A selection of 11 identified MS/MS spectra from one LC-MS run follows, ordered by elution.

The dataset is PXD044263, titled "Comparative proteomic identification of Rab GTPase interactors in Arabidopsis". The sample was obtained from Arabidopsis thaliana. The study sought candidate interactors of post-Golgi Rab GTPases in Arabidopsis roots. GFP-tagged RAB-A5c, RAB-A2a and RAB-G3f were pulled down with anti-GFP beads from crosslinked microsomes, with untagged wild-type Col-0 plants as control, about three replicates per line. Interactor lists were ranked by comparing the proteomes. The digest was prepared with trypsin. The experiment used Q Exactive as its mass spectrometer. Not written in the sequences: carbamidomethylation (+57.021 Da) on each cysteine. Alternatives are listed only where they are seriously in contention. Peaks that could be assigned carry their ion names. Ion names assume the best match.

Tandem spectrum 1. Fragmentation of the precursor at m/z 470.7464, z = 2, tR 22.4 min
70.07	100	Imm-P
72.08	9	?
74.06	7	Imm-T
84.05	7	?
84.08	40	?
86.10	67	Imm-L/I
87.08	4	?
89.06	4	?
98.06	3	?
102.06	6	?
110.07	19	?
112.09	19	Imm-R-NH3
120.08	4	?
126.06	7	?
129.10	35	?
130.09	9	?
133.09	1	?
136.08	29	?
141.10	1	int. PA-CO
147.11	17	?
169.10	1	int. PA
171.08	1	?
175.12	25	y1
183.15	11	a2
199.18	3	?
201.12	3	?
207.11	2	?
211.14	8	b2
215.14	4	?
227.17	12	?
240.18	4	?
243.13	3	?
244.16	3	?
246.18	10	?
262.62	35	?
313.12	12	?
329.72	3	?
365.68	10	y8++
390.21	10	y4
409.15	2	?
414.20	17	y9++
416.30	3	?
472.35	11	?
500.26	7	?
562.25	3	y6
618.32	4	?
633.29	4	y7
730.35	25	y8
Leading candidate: IPPAGDTGGR (0.99)
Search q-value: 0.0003

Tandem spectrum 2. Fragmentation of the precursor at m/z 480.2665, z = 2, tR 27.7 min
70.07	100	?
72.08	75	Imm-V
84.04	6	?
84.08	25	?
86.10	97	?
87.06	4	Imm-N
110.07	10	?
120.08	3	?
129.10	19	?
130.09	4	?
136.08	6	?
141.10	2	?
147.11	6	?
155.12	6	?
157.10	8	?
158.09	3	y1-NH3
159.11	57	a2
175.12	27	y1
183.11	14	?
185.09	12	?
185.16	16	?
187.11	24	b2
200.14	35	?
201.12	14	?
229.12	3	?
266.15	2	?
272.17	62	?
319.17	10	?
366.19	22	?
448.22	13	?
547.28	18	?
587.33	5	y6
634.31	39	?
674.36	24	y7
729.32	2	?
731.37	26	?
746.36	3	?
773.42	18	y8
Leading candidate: SVVSGNVAAR (0.90)
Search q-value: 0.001
Likely interfering peptide: IDPSVESGR, charge 2, m/z 480.24; its peaks: b2 229.12, y3 319.17, y4 448.22, y5 547.28, y6 634.31, y7 731.37

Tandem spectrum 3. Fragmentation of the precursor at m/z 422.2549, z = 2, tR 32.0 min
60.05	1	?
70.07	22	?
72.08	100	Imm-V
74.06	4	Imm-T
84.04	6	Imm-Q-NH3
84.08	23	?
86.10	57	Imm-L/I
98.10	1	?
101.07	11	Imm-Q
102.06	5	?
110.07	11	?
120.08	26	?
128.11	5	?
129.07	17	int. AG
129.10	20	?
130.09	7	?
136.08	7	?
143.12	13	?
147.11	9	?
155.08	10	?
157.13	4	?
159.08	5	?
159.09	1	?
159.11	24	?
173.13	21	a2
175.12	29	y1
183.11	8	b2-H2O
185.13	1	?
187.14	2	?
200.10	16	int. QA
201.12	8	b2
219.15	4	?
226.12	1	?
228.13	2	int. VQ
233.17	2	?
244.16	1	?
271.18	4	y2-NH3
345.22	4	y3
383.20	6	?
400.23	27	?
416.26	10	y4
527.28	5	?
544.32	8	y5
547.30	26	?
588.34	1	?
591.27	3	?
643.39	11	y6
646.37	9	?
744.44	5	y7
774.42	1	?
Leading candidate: VTVQAGIR (0.95)
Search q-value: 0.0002

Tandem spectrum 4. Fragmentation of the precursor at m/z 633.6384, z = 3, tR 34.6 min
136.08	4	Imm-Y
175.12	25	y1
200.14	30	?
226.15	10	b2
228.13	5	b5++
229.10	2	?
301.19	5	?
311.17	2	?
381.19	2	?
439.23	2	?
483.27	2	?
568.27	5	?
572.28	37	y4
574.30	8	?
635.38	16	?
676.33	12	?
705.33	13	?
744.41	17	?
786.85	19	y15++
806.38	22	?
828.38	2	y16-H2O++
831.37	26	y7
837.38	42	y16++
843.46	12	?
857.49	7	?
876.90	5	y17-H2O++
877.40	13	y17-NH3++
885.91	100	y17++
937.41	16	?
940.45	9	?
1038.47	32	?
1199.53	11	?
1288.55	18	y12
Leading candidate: KPTAGRPSGTDGSDFSYR (0.90)
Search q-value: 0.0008

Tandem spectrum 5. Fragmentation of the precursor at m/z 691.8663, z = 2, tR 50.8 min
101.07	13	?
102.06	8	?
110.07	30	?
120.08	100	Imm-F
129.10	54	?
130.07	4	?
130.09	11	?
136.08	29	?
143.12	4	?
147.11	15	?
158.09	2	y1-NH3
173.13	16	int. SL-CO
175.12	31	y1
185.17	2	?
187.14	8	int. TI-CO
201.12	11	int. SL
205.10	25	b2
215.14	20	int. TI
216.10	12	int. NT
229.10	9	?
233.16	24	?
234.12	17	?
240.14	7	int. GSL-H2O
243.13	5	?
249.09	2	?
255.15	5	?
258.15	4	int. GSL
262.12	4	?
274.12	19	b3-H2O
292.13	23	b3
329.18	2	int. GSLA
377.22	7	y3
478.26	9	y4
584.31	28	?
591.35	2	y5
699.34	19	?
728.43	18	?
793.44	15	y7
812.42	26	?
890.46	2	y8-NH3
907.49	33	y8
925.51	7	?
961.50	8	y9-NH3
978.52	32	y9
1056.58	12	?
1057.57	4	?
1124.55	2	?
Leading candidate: FGSLANTTITTTR (0.99)
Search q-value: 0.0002

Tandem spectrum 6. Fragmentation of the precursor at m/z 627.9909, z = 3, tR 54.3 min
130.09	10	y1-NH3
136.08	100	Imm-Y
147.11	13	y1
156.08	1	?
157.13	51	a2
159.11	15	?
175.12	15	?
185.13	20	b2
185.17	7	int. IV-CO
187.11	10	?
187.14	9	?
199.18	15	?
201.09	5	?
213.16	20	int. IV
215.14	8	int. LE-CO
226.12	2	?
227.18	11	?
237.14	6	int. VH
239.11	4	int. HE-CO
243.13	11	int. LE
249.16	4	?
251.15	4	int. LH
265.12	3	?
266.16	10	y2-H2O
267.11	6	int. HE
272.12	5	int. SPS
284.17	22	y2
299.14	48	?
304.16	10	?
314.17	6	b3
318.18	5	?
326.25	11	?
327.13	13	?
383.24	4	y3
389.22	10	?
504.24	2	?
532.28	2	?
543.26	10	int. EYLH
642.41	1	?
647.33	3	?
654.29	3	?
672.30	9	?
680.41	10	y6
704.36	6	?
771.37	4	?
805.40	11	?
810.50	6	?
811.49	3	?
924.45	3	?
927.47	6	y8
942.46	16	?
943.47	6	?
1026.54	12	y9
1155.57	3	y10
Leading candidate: ALEYLHEVCSPSIVHK (0.99)
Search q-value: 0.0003

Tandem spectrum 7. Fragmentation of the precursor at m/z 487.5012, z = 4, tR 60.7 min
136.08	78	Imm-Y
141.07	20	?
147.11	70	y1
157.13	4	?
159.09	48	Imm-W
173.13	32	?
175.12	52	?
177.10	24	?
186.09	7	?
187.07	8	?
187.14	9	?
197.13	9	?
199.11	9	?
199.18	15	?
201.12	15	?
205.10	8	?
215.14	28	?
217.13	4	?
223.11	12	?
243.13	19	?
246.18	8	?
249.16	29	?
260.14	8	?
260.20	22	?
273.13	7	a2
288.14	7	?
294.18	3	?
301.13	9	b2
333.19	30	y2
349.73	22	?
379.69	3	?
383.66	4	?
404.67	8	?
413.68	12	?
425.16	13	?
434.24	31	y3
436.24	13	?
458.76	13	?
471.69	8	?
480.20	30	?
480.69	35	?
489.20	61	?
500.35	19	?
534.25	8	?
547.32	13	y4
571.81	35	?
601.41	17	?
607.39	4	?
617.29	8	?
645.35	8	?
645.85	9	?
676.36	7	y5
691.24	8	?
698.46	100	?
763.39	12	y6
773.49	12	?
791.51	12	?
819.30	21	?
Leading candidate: HYKDELLTSPSEITWK (0.90)
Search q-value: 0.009

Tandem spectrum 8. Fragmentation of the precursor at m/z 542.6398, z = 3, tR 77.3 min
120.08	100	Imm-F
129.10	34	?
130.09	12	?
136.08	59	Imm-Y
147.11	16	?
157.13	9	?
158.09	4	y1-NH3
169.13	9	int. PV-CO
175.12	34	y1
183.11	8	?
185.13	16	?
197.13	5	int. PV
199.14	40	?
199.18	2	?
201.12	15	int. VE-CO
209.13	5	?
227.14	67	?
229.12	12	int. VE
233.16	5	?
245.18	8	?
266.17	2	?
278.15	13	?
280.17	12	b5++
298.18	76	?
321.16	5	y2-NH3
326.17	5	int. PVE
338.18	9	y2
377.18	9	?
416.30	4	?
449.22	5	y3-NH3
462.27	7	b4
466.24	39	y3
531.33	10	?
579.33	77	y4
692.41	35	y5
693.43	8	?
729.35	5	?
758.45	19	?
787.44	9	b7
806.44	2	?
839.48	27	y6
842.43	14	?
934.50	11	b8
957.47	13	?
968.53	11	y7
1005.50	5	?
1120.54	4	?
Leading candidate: LKGYPVEFLIQYR (0.99)
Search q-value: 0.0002

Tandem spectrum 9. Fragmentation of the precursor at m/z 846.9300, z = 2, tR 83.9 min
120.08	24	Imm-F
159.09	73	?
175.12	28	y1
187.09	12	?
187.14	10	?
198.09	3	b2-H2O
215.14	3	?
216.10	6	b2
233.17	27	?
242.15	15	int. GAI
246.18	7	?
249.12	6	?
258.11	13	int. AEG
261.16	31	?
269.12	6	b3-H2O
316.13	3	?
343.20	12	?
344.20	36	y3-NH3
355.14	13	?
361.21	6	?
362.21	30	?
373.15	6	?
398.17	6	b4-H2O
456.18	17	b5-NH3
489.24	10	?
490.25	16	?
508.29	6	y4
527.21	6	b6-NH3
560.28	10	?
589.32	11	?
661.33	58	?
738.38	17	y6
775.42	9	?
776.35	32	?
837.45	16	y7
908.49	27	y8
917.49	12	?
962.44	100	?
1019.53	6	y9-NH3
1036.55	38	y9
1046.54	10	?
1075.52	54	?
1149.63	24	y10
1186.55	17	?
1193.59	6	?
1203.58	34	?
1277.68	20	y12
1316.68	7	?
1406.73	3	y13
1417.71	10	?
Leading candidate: QSAEGAIQAVTEFVSR (0.99)
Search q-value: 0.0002
Likely interfering peptide: EGWEFEAASVVEDVK, charge 2, m/z 847.90; its peaks: y2 246.18, y3 361.21, b3 373.15, y4 490.25, y5 589.32, y7 775.42, y9 917.49, y10 1046.54

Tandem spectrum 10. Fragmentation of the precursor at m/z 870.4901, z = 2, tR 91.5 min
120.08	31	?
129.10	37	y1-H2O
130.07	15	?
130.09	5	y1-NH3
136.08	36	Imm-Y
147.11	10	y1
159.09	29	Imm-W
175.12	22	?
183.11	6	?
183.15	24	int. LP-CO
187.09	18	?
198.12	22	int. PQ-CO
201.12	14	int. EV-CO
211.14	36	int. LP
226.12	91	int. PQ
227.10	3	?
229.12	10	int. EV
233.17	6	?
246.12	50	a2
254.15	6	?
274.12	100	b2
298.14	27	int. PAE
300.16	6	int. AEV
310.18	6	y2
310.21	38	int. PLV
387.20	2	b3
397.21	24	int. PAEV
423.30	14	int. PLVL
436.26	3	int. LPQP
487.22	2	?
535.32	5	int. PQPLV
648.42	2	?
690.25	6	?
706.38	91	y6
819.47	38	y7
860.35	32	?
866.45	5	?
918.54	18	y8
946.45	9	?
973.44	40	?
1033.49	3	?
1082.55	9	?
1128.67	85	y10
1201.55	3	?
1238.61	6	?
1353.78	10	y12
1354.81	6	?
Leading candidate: SWLPQPLVLPAEVYK (0.99)
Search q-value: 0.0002

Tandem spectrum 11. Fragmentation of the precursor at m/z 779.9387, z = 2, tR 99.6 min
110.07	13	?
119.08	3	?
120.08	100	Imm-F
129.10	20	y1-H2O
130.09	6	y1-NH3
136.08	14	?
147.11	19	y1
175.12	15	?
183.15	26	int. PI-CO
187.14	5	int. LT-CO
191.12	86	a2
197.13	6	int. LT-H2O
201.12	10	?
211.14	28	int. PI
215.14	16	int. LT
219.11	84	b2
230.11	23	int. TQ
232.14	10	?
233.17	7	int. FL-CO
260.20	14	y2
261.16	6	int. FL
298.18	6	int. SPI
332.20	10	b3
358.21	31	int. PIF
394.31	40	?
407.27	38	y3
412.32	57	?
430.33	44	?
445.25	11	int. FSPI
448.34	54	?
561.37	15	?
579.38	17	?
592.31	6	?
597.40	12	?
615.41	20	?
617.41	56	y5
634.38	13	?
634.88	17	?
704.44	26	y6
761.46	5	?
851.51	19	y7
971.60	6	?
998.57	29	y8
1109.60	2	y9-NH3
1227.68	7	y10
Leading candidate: AFLTQFFSPIFLK (0.99)
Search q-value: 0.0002